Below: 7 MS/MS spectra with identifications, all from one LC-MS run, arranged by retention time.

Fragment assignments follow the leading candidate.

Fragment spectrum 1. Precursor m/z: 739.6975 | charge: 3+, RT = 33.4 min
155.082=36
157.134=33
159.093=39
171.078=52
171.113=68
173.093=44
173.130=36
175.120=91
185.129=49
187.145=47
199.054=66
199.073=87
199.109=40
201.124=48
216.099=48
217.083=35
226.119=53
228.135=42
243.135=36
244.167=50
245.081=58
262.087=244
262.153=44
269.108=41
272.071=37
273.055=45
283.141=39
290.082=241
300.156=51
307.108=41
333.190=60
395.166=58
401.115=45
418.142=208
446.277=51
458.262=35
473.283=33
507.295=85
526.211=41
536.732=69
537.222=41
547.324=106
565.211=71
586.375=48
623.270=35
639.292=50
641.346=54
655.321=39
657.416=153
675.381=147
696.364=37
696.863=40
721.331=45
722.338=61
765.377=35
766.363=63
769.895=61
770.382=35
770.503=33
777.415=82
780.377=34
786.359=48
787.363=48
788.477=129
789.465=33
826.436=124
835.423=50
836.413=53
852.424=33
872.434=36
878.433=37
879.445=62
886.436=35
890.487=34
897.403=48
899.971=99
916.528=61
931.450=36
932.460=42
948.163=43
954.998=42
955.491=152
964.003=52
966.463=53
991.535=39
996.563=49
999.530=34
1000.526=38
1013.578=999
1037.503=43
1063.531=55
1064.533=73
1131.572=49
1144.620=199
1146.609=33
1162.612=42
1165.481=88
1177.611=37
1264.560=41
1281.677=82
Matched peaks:
175.120 → y1
262.153 → y2
333.190 → y3
446.277 → y4
547.324 → y5
675.381 → y6
788.477 → y7
916.528 → y8
1013.578 → y9
507.295 → y9^2+
1144.620 → y10
1281.677 → y11
641.346 → y11^2+
769.895 → y13^2+
826.436 → y14^2+
899.971 → y15^2+
964.003 → y16^2+
290.082 → b2
418.142 → b3
565.211 → b4
536.732 → b8^2+
996.563 → y9-NH3
696.364 → y12-H2O^2+
696.863 → y12-NH3^2+
954.998 → y16-H2O^2+
955.491 → y16-NH3^2+
272.071 → b2-H2O
401.115 → b3-NH3
262.087 → a2
157.134 → LA-CO internal
185.129 → LA internal
226.119 → PQ internal
243.135 → LE internal
269.108 → HM internal
526.211 → EQHM internal
Peptide call: C[Carbamidomethyl]EQFLEQHMPQLQTLASR via the M+1 peak
Conf.: near certain, 99%
Bonds covered: 15 of 17
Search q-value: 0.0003
Source protein: Pulmonary surfactant-associated protein B (SFTPB, F7DYC4)
Organism: Equus caballus
Neutral mass: 2216.071 Da (M+1 peak)

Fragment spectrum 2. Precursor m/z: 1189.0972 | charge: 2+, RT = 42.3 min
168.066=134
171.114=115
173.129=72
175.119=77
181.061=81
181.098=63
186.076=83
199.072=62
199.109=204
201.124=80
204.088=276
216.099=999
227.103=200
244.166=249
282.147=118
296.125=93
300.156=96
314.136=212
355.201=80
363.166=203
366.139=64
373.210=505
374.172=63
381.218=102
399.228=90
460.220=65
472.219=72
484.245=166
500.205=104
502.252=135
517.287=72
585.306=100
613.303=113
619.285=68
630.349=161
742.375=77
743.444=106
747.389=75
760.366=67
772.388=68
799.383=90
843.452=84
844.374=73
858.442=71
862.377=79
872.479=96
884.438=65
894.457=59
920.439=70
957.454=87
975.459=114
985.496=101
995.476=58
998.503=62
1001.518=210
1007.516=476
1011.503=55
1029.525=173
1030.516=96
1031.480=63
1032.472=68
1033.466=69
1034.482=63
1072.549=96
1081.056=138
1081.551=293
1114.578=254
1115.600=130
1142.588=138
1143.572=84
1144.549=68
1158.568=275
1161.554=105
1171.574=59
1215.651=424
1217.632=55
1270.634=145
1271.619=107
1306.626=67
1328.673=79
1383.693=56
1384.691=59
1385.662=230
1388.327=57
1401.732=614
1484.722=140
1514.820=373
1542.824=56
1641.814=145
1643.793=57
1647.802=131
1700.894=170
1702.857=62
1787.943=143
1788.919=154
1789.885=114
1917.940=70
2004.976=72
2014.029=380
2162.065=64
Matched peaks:
373.210 → y3
502.252 → y4
630.349 → y5
872.479 → y7
1001.518 → y8
1215.651 → y10
1401.732 → y11
1514.820 → y12
1700.894 → y13
1787.943 → y14
894.457 → y14^2+
2014.029 → y16
1007.516 → y16^2+
1081.056 → y17^2+
216.099 → b2
363.166 → b3
460.220 → b4
862.377 → b7
975.459 → b8
1161.554 → b9
355.201 → y3-H2O
484.245 → y4-H2O
1384.691 → y11-NH3
998.503 → y16-H2O^2+
1072.549 → y17-NH3^2+
199.072 → b2-NH3
844.374 → b7-H2O
957.454 → b8-H2O
199.109 → PE-CO internal
227.103 → PE internal
296.125 → PES-H2O internal
314.136 → PES internal
374.172 → FPE internal
613.303 → PESWL internal
799.383 → PESWLW internal
1081.551 → y17^2+ 13C
Peptide call: SQFPESWLWTIEELKEPEK via the M+1 peak
Conf.: near certain, 99%
Bonds covered: 13 of 18
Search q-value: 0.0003
Source protein: Complement C3 (C3, A0A9L0RG95)
Organism: Equus caballus
Neutral mass: 2376.180 Da (M+1 peak)

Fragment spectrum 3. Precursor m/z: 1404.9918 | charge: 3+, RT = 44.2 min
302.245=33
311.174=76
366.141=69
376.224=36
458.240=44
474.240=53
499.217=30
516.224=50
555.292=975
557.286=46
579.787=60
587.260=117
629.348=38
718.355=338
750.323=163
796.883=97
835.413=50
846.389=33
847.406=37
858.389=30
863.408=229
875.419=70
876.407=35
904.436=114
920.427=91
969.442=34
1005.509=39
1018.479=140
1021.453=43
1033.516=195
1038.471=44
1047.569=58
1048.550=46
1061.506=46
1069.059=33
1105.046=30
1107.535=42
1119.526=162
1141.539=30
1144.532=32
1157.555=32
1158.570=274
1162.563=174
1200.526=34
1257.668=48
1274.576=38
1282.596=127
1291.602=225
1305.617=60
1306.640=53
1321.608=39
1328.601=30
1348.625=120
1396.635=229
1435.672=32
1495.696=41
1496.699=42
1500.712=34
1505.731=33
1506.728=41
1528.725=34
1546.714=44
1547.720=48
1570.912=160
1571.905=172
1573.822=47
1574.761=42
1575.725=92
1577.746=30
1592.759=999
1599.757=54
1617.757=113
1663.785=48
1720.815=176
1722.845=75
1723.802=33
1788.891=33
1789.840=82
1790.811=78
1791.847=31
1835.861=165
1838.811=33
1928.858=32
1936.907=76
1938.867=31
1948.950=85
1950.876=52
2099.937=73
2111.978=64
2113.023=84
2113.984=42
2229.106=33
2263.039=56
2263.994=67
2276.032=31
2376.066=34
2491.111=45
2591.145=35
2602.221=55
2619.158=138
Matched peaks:
458.240 → y4
555.292 → y5
718.355 → y6
904.436 → y7
1018.479 → y8
1119.526 → y9
1282.596 → y10
1396.635 → y11
1495.696 → y12
1592.759 → y13
796.883 → y13^2+
1663.785 → y14
1720.815 → y15
1835.861 → y16
1948.950 → y17
2111.978 → y18
516.224 → b4
587.260 → b5
750.323 → b6
863.408 → b7
920.427 → b8
1033.516 → b9
1162.563 → b10
1291.602 → b11
1348.625 → b12
1546.714 → b14
1617.757 → b15
1936.907 → b18
2099.937 → b19
2263.039 → b20
2376.066 → b21
2491.111 → b22
1274.576 → b23^2+
2619.158 → b24
1574.761 → y13-H2O
1575.725 → y13-NH3
846.389 → b7-NH3
1144.532 → b10-H2O
1528.725 → b14-H2O
1599.757 → b15-H2O
835.413 → a7
311.174 → PVN internal
474.240 → PVNY internal
499.217 → TYAY internal
1496.699 → y12 13C
1547.720 → b14 13C
Peptide call: HNTYAYLGLEEGPTAGDFYYLDGAPVNYTNWYPGEPR via the M+2 peak
Conf.: near certain, 99%
Bonds covered: 27 of 36
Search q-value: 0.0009
Source protein: Pulmonary surfactant-associated protein A (SFTPA1, Q95L88)
Organism: Equus caballus
Neutral mass: 4211.954 Da (M+2 peak)

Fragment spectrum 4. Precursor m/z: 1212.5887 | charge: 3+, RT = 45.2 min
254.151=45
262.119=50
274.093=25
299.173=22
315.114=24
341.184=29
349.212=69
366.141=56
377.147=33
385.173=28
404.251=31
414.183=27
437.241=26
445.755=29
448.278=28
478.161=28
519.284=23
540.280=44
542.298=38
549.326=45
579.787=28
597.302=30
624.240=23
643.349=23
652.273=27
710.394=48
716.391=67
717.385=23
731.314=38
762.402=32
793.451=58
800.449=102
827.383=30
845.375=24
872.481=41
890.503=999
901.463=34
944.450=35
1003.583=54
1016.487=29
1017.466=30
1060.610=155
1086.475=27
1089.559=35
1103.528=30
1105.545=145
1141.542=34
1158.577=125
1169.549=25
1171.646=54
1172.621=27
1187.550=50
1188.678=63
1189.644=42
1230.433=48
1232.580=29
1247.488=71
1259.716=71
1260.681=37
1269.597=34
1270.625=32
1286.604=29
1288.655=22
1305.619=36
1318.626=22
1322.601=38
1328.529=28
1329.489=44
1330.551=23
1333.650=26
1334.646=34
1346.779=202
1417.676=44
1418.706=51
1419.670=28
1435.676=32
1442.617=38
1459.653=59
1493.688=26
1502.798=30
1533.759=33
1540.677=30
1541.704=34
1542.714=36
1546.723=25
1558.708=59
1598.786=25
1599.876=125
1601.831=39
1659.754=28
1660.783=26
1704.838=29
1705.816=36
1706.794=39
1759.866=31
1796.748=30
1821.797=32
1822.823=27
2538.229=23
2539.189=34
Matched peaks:
349.212 → y3
448.278 → y4
549.326 → y5
793.451 → y7
890.503 → y8
445.755 → y8^2+
1003.583 → y9
1060.610 → y10
1188.678 → y11
1259.716 → y12
1502.798 → y15
1599.876 → y16
800.449 → y16^2+
262.119 → b2
377.147 → b3
652.273 → b5
1247.488 → b10
1459.653 → b12
1558.708 → b13
1659.754 → b14
872.481 → y8-H2O
437.241 → y8-NH3^2+
1171.646 → y11-NH3
1230.433 → b10-NH3
1328.529 → b11-H2O
1442.617 → b12-NH3
1540.677 → b13-H2O
1541.704 → b13-NH3
254.151 → PGV internal
299.173 → QGL internal
315.114 → C[Carbamidomethyl]PG internal
341.184 → PGVS internal
414.183 → C[Carbamidomethyl]PGV internal
478.161 → TTDC[Carbamidomethyl] internal
540.280 → PGVSAQ internal
542.298 → PPFTV internal
643.349 → PPFTVT internal
1542.714 → b13-NH3 13C
Peptide call: NFDFQGTC[Carbamidomethyl]NYVLVTTDC[Carbamidomethyl]PGVSAQGLPPFTVTTK via the M+1 peak
Conf.: near certain, 99%
Bonds covered: 18 of 32
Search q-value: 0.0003
Source protein: Fc gamma binding protein (FCGBP, A0A3Q2I7S8)
Organism: Equus caballus
Neutral mass: 3634.744 Da (M+1 peak)

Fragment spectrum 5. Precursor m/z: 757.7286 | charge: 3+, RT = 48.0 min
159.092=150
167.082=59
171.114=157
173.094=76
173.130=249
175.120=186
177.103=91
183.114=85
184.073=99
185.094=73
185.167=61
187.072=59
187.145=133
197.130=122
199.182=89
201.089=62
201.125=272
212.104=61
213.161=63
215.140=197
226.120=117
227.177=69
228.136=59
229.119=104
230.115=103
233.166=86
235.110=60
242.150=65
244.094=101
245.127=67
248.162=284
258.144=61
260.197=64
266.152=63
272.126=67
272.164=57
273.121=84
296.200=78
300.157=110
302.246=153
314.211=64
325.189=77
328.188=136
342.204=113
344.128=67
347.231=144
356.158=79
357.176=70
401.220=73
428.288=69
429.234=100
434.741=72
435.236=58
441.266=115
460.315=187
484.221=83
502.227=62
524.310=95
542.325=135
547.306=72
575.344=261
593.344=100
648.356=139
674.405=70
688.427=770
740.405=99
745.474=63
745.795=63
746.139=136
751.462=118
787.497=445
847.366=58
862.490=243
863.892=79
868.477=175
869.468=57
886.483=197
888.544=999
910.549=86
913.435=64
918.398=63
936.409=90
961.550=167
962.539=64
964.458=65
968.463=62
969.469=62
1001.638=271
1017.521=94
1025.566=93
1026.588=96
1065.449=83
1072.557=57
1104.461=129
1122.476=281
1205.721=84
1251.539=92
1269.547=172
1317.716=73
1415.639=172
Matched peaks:
248.162 → y2
347.231 → y3
460.315 → y4
575.344 → y5
688.427 → y6
787.497 → y7
888.544 → y8
1001.638 → y9
1205.721 → y11
273.121 → b4
502.227 → b6
936.409 → b10
1065.449 → b11
1122.476 → b12
1269.547 → b13
184.073 → b3-H2O
356.158 → b5-H2O
484.221 → b6-H2O
847.366 → b9-H2O
918.398 → b10-H2O
1104.461 → b12-H2O
1251.539 → b13-H2O
245.127 → a4
212.104 → GAT-H2O internal
230.115 → GAT internal
296.200 → LTV-H2O internal
314.211 → LTV internal
328.188 → VLD internal
342.204 → LDL internal
429.234 → TVLD internal
Peptide call: GSGATQFDTAEGFLTVLDLVTK via the M+1 peak
Conf.: near certain, 99%
Bonds covered: 13 of 21
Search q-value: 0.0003
Neutral mass: 2270.164 Da (M+1 peak)

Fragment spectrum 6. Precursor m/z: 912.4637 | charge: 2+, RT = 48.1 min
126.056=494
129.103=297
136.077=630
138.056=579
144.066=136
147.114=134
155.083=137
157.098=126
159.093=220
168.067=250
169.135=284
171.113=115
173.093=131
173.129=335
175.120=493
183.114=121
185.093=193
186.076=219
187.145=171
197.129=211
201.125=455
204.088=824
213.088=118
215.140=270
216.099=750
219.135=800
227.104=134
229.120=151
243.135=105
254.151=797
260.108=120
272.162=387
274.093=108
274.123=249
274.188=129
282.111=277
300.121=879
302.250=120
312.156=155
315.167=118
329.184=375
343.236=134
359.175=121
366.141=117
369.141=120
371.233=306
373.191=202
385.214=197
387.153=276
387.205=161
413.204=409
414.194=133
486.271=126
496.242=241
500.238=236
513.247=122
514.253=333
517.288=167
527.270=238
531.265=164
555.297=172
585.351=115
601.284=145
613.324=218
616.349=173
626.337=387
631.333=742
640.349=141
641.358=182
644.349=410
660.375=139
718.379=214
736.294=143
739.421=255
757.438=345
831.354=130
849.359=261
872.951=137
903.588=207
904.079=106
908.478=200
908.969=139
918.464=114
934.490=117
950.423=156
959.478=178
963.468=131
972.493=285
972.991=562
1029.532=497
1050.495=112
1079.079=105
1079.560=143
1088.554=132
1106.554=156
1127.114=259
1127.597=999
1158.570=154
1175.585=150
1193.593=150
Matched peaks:
219.135 → y2
631.333 → y6
718.379 → y7
173.093 → b2
272.162 → b3
371.233 → b4
531.265 → b5
644.349 → b6
757.438 → b7
959.478 → b9
1106.554 → b10
1193.593 → b11
201.125 → y2-H2O
613.324 → y6-H2O
155.083 → b2-H2O
254.151 → b3-H2O
513.247 → b5-H2O
626.337 → b6-H2O
739.421 → b7-H2O
1088.554 → b10-H2O
1175.585 → b11-H2O
343.236 → a4
616.349 → a6
282.111 → PSD-H2O internal
300.121 → PSD internal
359.175 → VVC[Carbamidomethyl] internal
373.191 → VC[Carbamidomethyl]L internal
387.153 → SPSD internal
413.204 → PSDL internal
514.253 → PSDLT internal
Peptide call: ATVVC[Carbamidomethyl]LISDFSPSDLTV
Conf.: near certain, 99%
Precursor error: +5.8 ppm
Bonds covered: 10 of 16
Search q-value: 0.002
Neutral mass: 1822.913 Da
Cleavage: one end was not made by the enzyme

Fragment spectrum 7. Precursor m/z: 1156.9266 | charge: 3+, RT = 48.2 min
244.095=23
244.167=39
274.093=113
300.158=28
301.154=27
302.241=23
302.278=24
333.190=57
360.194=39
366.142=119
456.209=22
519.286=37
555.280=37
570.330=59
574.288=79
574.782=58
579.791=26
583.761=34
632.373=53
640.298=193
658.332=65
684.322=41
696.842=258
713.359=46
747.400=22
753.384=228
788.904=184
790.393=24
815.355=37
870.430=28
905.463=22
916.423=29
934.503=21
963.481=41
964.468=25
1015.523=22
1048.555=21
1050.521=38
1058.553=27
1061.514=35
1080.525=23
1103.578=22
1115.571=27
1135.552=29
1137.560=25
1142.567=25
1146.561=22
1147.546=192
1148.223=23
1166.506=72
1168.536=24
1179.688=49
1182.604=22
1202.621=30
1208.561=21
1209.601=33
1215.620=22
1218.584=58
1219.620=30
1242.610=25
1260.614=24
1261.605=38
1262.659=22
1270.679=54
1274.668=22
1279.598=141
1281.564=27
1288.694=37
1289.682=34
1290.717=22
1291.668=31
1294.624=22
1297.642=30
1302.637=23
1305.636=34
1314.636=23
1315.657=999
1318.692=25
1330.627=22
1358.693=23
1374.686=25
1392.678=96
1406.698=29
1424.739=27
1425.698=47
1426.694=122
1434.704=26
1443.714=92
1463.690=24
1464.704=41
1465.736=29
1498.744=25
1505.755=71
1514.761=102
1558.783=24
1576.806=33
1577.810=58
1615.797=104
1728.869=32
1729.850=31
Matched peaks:
333.190 → y3
519.286 → y5
632.373 → y6
747.400 → y7
963.481 → y9
1050.521 → y10
1147.546 → y11
574.288 → y11^2+
1218.584 → y12
1315.657 → y13
658.332 → y13^2+
1443.714 → y14
1514.761 → y15
1615.797 → y16
1728.869 → y17
456.209 → b5
555.280 → b6
684.322 → b7
815.355 → b8
916.423 → b9
1166.506 → b11
1279.598 → b12
1392.678 → b13
1505.755 → b14
1576.806 → b15
1297.642 → y13-H2O
1425.698 → y14-H2O
1426.694 → y14-NH3
713.359 → y14-H2O^2+
1318.692 → y25-NH3^2+
1374.686 → b13-H2O
1558.783 → b15-H2O
300.158 → AEV internal
301.154 → TAQ internal
1577.810 → b15 13C
Peptide call: APSAEVEMTSYLLLAYLTAQPAPSSEDLSVASR via the M+1 peak
Conf.: near certain, 98%
Bonds covered: 23 of 32
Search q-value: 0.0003
Source protein: Pregnancy zone protein (LOC100061763, F6REX3)
Organism: Equus caballus
Neutral mass: 3467.758 Da (M+1 peak)

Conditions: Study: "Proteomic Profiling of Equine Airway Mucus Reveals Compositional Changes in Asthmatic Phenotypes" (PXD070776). The sample comes from Equus caballus. The study asks how the protein composition of airway mucus changes in equine asthma. Mucus was isolated from bronchoalveolar lavage fluid of healthy horses and of horses with mild to moderate or severe asthma, mostly in technical triplicate, and quantified by label-free proteomics. Experimental condition: material: airway mucus from bronchoalveolar lavage fluid; extract: Alcian Blue precipitated mucus pellet, FASP tryptic digest. The protease here was trypsin. The instrument in this experiment was Q Exactive HF; ions were fragmented by HCD.